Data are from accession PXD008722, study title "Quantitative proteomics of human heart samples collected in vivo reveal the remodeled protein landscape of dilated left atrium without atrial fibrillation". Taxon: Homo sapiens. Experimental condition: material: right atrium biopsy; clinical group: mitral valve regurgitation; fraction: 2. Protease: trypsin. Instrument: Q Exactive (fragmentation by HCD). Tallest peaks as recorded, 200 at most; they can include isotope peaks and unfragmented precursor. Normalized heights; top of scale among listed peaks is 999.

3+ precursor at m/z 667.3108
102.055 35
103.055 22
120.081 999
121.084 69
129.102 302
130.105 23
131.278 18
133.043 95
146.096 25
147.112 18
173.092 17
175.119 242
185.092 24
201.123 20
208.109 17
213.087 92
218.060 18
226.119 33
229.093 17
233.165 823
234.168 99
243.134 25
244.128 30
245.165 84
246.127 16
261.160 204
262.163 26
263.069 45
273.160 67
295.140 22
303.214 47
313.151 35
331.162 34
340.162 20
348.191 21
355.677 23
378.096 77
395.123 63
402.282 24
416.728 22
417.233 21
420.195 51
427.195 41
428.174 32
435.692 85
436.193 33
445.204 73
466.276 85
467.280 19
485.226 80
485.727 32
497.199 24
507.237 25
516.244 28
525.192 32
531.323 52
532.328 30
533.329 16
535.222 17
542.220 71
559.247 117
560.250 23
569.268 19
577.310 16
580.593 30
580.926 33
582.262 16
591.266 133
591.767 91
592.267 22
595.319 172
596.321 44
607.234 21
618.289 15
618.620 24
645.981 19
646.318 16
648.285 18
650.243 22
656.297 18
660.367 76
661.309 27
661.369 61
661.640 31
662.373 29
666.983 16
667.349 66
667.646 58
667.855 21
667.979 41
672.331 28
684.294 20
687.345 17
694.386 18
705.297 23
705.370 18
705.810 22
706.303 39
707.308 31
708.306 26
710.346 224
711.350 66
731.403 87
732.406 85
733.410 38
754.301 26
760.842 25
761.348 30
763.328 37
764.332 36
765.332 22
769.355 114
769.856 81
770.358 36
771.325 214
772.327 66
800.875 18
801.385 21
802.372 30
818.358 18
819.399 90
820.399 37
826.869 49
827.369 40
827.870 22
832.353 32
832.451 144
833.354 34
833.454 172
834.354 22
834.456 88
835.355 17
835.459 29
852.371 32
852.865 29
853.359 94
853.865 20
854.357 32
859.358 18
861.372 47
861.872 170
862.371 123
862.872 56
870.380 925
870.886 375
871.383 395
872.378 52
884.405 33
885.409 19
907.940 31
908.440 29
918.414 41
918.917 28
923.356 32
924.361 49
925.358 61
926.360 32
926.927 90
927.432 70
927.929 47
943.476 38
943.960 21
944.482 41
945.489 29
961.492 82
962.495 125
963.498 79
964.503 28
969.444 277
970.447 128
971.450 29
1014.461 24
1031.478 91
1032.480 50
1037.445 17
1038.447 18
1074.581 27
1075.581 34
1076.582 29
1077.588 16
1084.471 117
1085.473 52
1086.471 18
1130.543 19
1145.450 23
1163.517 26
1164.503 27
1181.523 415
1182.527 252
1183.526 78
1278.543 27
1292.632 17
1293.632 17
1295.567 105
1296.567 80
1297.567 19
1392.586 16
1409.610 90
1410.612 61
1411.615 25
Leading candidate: FLSDKNNPDVC(+57.02)DEYKR (99%)
PTMs: carbamidomethylation on C11; Error: +0.0 ppm; Explained intensity: 65%; Bond coverage: 15 of 15; From protein: Ankyrin repeat domain-containing protein 1 (ANKRD1, Q15327); Neutral mass: 1998.911 Da
Fragment matches: 120.081 is imm F | 870.380 is y6 | 233.165 is a2 | 1181.523 is y9 | 871.383 is y6+i | 969.444 is y7 | 1182.527 is y9+i | 175.119 is y1 | 710.346 is y5 | 261.160 is b2 | 595.319 is y4 | 861.872 is y14-NH3^2 | 591.266 is y9^2 | 970.447 is y7+i | 862.371 is y14-NH3^2+i | 1084.471 is y8 | 769.355 is y12^2 | 1295.567 is y10 | 234.168 is a2+i | 133.043 is imm C(cam) | 213.087 is int. PD | 591.767 is y9^2+i | 1031.478 is b9 | 926.927 is y15^2 | 1409.610 is y11 | 819.399 is b7 | 435.692 is y6^2 | 466.276 is y3 | 769.856 is y12^2+i | 1296.567 is y10+i | 485.226 is y7^2 | 1183.526 is y9+2i | 445.204 is b4-H2O | 927.432 is y15^2+i | 121.084 is imm F+i | 711.350 is y5+i | 1410.612 is y11+i | 862.872 is y14-NH3^2+2i | 872.378 is y6+2i | 1085.473 is y8+i | 1032.480 is b9+i | 826.869 is y13^2 | 861.372 is y14-H2O^2 | 927.929 is y15^2+2i | 303.214 is y2 | 596.321 is y4+i | 918.414 is y15-NH3^2 | 827.369 is y13^2+i | 820.399 is b7+i | 770.358 is y12^2+2i | 313.151 is int. SDK-H2O | 102.055 is imm E | 331.162 is int. SDK | 580.926 is y14^3+i | 436.193 is y6^2+i | 485.727 is y7^2+i | 852.371 is y6-H2O | 661.640 is prec-H2O^3+i | 761.348 is y12-NH3^2+i | 244.128 is int. DK | 802.372 is b7-NH3 | 580.593 is y14^3 | 971.450 is y7+2i | 918.917 is y15-NH3^2+i | 516.244 is b9^2 | 661.309 is prec-H2O^3 | 1164.503 is y9-NH3 | 1278.543 is y10-NH3 | 1163.517 is y9-H2O | 262.163 is b2+i | 760.842 is y12-NH3^2 | 1411.615 is y11+2i | 507.237 is b9-H2O^2 | 185.092 is int. PD-CO | 618.620 is y15^3+i | 355.677 is y5^2 | 592.267 is y9^2+2i | 827.870 is y13^2+2i | 801.385 is b7-H2O | 348.191 is b3 | 201.123 is int. LS | 1130.543 is b10 | 1297.567 is y10+2i | 467.280 is y3+i | 648.285 is y10^2 | 818.358 is y13-NH3^2 | 1086.471 is y8+2i | 229.093 is int. NN | 687.345 is b6-H2O | 577.310 is y4-H2O | 582.262 is y9-H2O^2 | 1392.586 is y11-NH3 | 618.289 is y15^3